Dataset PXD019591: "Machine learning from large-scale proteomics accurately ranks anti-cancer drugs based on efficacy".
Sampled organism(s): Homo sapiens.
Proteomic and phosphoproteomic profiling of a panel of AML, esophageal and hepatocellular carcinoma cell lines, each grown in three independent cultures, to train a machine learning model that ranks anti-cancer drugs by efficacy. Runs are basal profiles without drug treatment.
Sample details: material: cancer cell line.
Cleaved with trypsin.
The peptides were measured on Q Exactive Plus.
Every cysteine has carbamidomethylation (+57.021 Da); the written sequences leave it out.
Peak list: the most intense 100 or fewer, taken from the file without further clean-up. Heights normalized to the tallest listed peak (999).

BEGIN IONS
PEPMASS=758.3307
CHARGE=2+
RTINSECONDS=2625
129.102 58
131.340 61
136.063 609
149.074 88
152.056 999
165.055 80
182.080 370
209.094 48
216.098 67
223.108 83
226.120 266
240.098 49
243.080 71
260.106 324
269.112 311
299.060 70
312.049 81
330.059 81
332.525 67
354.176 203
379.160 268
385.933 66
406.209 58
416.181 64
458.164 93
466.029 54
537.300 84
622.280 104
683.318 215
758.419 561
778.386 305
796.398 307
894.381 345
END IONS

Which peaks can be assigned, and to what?
182.08 (y1 +Y); 269.11 (y2 +S); 622.28 (y5 +PQQ); 260.11 (b2 +MQ); 894.38 (b7); 379.16 (y3-H2O); 243.08 (b2-NH3); 458.16 (b4-H3PO4); 683.32 (b6-H3PO4); 796.40 (b7-H3PO4); 216.10 (QS internal); 354.18 (PQQ internal)

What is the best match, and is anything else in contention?
MQES[+79.9663]PKLPQQSY, high

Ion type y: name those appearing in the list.
y1, y2 and y5.

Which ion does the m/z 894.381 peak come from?
That's b7 at m/z 894.381, in other words the first 7 residues (MQESPKL), charge 1+.

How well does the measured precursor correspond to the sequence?
Theory gives m/z 758.3311; the error is then -0.5 ppm.